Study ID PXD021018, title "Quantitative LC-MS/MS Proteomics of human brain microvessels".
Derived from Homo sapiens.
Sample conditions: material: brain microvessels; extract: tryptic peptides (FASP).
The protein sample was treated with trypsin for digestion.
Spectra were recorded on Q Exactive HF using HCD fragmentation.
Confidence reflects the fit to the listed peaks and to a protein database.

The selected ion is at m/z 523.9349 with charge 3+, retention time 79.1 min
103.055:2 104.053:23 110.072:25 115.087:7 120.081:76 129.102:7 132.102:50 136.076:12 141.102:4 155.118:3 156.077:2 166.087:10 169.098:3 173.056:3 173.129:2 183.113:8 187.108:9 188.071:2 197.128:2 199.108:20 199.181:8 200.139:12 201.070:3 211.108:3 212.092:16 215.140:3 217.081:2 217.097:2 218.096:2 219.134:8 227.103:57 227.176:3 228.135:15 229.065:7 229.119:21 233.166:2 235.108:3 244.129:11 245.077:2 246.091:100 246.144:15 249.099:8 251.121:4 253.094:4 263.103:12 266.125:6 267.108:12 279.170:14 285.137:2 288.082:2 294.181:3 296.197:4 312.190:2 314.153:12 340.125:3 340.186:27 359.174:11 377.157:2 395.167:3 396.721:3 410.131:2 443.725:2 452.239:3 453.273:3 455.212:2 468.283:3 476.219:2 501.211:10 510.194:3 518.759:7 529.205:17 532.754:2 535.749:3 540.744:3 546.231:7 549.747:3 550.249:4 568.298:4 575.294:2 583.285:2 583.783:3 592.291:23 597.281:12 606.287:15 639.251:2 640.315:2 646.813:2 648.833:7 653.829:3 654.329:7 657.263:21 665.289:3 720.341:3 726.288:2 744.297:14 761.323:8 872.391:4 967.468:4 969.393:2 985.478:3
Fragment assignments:
m/z 120.081: immonium F
m/z 132.102: y(1)
m/z 340.186: int. PEI
m/z 110.072: immonium H
m/z 657.263: b(5)
m/z 229.119: y(2)-NH3
m/z 529.205: b(4)
m/z 606.287: b(10)(2+)
m/z 228.135: y(2)-H2O
m/z 246.144: y(2)
m/z 744.297: b(6)
m/z 597.281: b(10)-H2O(2+)
m/z 263.103: b(2)
m/z 501.211: a(4)
m/z 872.391: b(7)
m/z 235.108: a(2)
m/z 453.273: int. PEIL
m/z 653.829: b(11)-H2O(2+)
m/z 540.744: b(9)-H2O(2+)
m/z 549.747: b(9)(2+)
m/z 395.167: int. EHQ
m/z 468.283: int. KPEI
m/z 510.194: int. DEHQ
m/z 726.288: b(6)-H2O
m/z 639.251: b(5)-H2O
m/z 377.157: int. EHQ-H2O
m/z 476.219: b(8)-H2O(2+)
Assignment: FDEHQSKPEILNL, very strong
Chemical formula: C70H108N18O23; Calculated monoisotopic mass: 1568.7835 Da; Precursor mass error: -0.4 ppm; Bond coverage: 9 of 12; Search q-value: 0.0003; Observed mass: 1568.783 Da; Residues the ladder does not order: F1-D2, E3-H4, P8-E9